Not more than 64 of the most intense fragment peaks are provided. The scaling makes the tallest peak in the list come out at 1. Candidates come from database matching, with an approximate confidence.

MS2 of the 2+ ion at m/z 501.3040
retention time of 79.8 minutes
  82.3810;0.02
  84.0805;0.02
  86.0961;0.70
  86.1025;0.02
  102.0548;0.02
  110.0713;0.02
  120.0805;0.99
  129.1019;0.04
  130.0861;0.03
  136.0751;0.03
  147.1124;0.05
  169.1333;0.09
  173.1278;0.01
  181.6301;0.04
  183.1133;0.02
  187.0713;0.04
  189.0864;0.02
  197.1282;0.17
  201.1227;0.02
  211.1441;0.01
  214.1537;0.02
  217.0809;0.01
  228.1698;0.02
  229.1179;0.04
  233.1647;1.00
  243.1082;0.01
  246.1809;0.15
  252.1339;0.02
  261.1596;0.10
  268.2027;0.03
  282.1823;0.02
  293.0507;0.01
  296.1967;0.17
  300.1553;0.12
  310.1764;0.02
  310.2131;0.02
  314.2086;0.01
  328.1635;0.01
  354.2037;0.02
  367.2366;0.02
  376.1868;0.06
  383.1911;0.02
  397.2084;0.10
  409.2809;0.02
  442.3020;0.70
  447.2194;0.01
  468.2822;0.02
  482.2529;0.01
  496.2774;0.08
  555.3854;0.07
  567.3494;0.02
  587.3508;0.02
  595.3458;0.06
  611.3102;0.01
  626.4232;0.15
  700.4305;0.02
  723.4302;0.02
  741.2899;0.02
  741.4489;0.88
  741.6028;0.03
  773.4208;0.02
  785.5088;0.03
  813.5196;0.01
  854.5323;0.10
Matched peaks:
m/z 147.1124: y1 +K
m/z 246.1809: y2 +V
m/z 442.3020: y4 +PV
m/z 555.3854: y5 +L
m/z 626.4232: y6 +A
m/z 741.4489: y7 +D
m/z 854.5323: y8 +I
m/z 261.1596: b2 +FI
m/z 376.1868: b3 +D
m/z 447.2194: b4 +A
m/z 129.1019: y1-H2O
m/z 130.0861: y1-NH3
m/z 228.1698: y2-H2O
m/z 233.1647: a2
m/z 169.1333: internal PV-CO
m/z 187.0713: internal DA
m/z 197.1282: internal PV
m/z 201.1227: internal ID-CO
m/z 211.1441: internal LP
m/z 229.1179: internal ID
m/z 282.1823: internal ALP
m/z 296.1967: internal PVV
m/z 300.1553: internal IDA
m/z 310.2131: internal LPV
m/z 397.2084: internal DALP
m/z 409.2809: internal LPVV
m/z 84.0805: imm(K-NH3)
m/z 86.0961: imm(L/I)
m/z 120.0805: imm(F)
Leading candidate: FIDALPVVK
Reliability: 99%
Mods: none
Molecular formula: C49H80N10O12
Monoisotopic mass: 1000.5957 Da
Mass error: -2.3 ppm
Matched intensity: 88%
Cleavages seen: 7 of 8
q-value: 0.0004
Measured neutral mass: 1000.593 Da
Termini: one end was not made by the enzyme
Order taken from the database: P6-V7

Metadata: Sample species: Arabidopsis thaliana. Sample conditions: genotype: DCS2 overexpression (YFP tag); treatment: immunoprecipitation bait DCS2 (YFP tag). Digestion: trypsin. Fragmentation by HCD; spectra measured on Orbitrap Fusion.